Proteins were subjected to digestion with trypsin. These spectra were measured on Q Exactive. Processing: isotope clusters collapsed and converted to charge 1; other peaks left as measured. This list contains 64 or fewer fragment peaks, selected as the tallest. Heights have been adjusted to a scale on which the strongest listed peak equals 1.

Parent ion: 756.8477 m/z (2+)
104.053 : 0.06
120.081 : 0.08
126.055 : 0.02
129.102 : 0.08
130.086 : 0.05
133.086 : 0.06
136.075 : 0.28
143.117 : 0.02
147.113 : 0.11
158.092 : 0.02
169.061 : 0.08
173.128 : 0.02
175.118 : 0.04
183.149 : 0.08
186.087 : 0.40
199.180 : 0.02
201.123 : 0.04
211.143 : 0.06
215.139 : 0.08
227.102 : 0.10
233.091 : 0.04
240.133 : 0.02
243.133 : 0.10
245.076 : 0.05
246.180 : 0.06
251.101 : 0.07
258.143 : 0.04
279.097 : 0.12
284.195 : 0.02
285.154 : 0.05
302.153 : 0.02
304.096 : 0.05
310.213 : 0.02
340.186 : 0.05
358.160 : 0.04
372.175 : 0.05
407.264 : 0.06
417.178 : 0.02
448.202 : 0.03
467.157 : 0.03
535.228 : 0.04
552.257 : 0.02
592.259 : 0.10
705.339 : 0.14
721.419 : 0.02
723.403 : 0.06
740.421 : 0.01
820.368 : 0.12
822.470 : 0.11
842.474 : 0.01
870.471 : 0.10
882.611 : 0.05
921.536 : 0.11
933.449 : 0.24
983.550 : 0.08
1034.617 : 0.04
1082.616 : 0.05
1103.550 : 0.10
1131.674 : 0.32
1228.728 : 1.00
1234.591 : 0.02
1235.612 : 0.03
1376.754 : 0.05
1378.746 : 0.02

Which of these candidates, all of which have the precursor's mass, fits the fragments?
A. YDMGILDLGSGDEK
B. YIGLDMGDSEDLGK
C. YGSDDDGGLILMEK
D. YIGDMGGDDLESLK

Candidate A. Number of matched b and y ions: 11 for A, 2 for B, 1 for C and 2 for D.

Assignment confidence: 99%
Interpreted peaks: 136.075: immonium Y, 933.449: y9, 705.339: y7, 820.368: y8, 279.097: b2, 147.113: y1, 592.259: y6, 1103.550: y11, 129.102: y1-H2O, 251.101: a2, 104.053: immonium M, 130.086: y1-NH3, 304.096: internal-DMG, 258.143: y2-H2O, 535.228: y5, 467.157: b4, 448.202: y4, 284.195: internal-GIL, 302.153: internal-MGI, 1234.591: y12, 417.178: internal-DMGI